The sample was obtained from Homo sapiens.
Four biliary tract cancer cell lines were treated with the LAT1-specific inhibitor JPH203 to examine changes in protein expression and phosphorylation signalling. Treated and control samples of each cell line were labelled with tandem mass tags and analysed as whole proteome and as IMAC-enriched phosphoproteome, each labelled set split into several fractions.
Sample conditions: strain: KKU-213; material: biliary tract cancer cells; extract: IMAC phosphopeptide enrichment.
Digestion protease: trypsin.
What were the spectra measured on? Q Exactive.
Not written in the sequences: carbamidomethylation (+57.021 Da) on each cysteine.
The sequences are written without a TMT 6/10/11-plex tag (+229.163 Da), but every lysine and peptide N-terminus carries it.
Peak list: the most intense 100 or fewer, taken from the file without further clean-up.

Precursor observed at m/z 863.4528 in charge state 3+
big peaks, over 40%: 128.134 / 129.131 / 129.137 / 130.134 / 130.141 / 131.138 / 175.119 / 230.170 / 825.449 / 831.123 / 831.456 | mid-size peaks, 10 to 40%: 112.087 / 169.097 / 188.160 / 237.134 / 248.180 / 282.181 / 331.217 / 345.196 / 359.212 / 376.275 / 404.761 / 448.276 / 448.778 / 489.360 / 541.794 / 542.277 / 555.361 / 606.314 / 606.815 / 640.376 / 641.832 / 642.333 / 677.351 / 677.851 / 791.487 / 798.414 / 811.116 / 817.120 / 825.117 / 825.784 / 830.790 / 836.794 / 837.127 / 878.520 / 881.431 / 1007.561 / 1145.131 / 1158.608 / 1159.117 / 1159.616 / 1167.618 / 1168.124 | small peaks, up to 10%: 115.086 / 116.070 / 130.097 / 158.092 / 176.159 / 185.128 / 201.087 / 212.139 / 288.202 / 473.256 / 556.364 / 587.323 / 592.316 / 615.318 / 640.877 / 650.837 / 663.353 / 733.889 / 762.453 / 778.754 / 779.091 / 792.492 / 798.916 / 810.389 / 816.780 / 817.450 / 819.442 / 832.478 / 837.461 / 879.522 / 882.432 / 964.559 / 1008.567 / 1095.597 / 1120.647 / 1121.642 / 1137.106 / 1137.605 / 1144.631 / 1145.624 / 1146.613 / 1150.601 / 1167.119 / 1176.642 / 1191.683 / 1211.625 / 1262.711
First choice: ENS(+79.97)REALAEAALESPRPALVR - 0.99
Mods: phosphorylation on S3; Elemental formula: C104[13C]4H184N32[15N]O38P; Monoisotopic mass: 2587.3322 Da; Backbone bonds with an ion: 8 of 20; Protein match: Na(+)/H(+) exchange regulatory cofactor NHE-RF1 (NHERF1, O14745); Species: Homo sapiens; Residues whose order the peaks leave open: S3-E5, A6-E9, A10-E13, P15-R16, P17-V20
Peak annotations: 175.119 (y_1), 555.361 (y_5), 404.761 (y_7^2+), 448.276 (y_8^2+), 640.376 (y_12^2+), 832.478 (y_16^2+), 359.212 (b_1), 473.256 (b_2), 158.092 (y_1-NH3), 791.487 (y_7-NH3), 878.520 (y_8-NH3), 1007.561 (y_9-NH3), 1120.647 (y_10-NH3), 1191.683 (y_11-NH3), 1262.711 (y_12-NH3), 542.277 (b_3-H3PO4), 541.794 (b_8-H3PO4^2+), 1211.625 (b_9-H3PO4), 606.314 (b_9-H3PO4^2+), 641.832 (b_10-H3PO4^2+), 677.351 (b_11-H3PO4^2+), 733.889 (b_12-H3PO4^2+), 798.414 (b_13-H3PO4^2+), 331.217 (a_1), 830.790 (prec-H3PO4^3+), 169.097 (int. PA), 185.128 (int. AL), 201.087 (int. EA), 282.181 (int. PAL), 112.087 (imm(R-NH3)), 230.170 (intact tag), 128.134 (tag reporter), 129.131 (tag reporter), 129.137 (tag reporter), 130.134 (tag reporter), 130.141 (tag reporter), 131.138 (tag reporter), 448.778 (y_8^2+ iso1), 556.364 (y_5 iso1), 606.815 (b_9-H3PO4^2+ iso1), 640.877 (y_12^2+ iso1), 642.333 (b_10-H3PO4^2+ iso1), 677.851 (b_11-H3PO4^2+ iso1), 792.492 (y_7-NH3 iso1), 798.916 (b_13-H3PO4^2+ iso1), 831.123 (prec-H3PO4^3+ iso1), 831.456 (prec-H3PO4^3+ iso2), 879.522 (y_8-NH3 iso1), 1008.567 (y_9-NH3 iso1), 1121.642 (y_10-NH3 iso1)